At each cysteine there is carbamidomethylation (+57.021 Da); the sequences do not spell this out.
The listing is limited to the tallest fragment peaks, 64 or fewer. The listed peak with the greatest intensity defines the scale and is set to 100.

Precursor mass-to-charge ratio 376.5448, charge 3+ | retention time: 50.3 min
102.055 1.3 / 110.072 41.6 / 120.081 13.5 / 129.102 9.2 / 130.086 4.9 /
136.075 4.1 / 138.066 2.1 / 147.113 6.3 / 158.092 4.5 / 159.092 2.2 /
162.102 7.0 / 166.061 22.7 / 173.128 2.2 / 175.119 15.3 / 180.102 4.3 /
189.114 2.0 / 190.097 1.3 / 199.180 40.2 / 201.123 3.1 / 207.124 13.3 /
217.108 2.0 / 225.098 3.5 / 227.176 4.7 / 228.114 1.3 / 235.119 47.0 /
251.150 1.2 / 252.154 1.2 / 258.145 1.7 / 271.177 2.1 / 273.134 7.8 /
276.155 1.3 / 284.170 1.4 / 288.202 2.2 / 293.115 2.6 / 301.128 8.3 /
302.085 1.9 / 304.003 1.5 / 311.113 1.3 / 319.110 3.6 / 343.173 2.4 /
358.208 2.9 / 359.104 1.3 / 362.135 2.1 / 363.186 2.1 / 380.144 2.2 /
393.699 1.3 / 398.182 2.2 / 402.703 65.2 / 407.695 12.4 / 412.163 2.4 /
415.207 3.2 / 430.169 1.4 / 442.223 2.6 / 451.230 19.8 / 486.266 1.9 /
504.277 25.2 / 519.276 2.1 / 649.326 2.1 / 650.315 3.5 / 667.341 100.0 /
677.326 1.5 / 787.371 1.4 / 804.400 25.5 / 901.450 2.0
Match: IIPHYESIR (prob. 99%)
Modifications: none; Molecular formula: C52H82N14O14; Calculated mass: 1126.6135 Da; Mass error: -0.8 ppm; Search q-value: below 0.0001; Order taken from the database: E6-S7
Peak labels:
E immonium: 102.055
H immonium: 110.072
Y immonium: 136.075
y1-NH3: 158.092
internal SI-CO: 173.128
y1: 175.119
a2: 199.180
internal SI: 201.123
internal PH-CO: 207.124
b2: 227.176
internal PH: 235.119
y2-NH3: 271.177
internal HY-CO: 273.134
y2: 288.202
internal YE: 293.115
internal HY: 301.128
y3-NH3: 358.208
internal YES-H2O: 362.135
internal YES: 380.144
y6-H2O^2+: 393.699
internal PHY: 398.182
y6^2+: 402.703
internal HYE-H2O: 412.163
internal HYE: 430.169
y7-H2O^2+: 442.223
y7^2+: 451.230
y4-H2O: 486.266
y4: 504.277
y5-H2O: 649.326
y5-NH3: 650.315
y5: 667.341
y6-NH3: 787.371
y6: 804.400
y7: 901.450

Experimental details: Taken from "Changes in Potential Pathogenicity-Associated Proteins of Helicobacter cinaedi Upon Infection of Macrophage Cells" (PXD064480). Origin (species): Helicobacter cinaedi CCUG 18818 = ATCC BAA-847. Conditions of this sample: strain: ATCC BAA-847. Protease: trypsin. For these measurements the instrument was Q Exactive HF.